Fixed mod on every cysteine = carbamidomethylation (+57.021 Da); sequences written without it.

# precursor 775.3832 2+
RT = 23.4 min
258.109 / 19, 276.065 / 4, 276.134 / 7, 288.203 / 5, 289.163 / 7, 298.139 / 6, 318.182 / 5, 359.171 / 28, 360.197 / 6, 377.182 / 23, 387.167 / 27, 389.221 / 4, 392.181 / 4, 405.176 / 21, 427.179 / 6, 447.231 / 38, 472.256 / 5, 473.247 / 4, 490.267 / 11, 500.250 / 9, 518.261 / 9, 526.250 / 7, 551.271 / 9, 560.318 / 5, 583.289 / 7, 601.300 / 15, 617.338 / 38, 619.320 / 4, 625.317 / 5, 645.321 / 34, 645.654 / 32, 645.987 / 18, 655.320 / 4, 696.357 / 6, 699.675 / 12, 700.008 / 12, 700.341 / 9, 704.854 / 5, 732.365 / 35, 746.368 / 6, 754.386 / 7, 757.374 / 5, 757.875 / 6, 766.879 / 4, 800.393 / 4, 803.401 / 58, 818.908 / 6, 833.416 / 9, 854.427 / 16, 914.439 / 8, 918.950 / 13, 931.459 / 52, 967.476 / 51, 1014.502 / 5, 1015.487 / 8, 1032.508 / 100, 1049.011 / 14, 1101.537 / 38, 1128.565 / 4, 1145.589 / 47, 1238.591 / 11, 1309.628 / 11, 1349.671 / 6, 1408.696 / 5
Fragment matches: b3 = 258.11, internal AGF = 276.13, y2 = 289.16, internal GFL = 318.18, y3 = 360.20, a4 = 377.18, b4-H2O = 387.17, internal AGFL = 389.22, b4 = 405.18, y4 = 447.23, a5 = 490.27, b5-H2O = 500.25, b5 = 518.26, y5 = 560.32, b6-H2O = 601.30, y6 = 617.34, y7 = 732.37, b8-H2O = 800.39, y8 = 803.40, y9-NH3 = 914.44, y9 = 931.46, y10-H2O = 1014.50, y10-NH3 = 1015.49, y10 = 1032.51, y11-NH3 = 1128.57, y11 = 1145.59, y13 = 1349.67
Candidates:
- EAGFLTQADGISANR - 99%
Formula: C65H104N20O24 | Theoretical neutral mass: 1548.7532 Da | Cleavages seen: 12 of 14 | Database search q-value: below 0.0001 | Observed mass: 1548.752 Da
Probably mixed in: VEYPEAEVVAHPECEQAVLR, 3+, precursor 775.71. Ions: y2 = 288.20, b3 = 392.18, y9 = 1101.54, y10 = 1238.59, y11 = 1309.63, y12 = 1408.70

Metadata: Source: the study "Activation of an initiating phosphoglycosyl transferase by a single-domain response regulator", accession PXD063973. This sample is of Myxococcus xanthus DK 1622 origin. Recorded for this sample: strain: DK1622 background; material: cells. The proteins were cleaved with trypsin. Spectra were acquired by HCD fragmentation; the instrument was Orbitrap Exploris 480.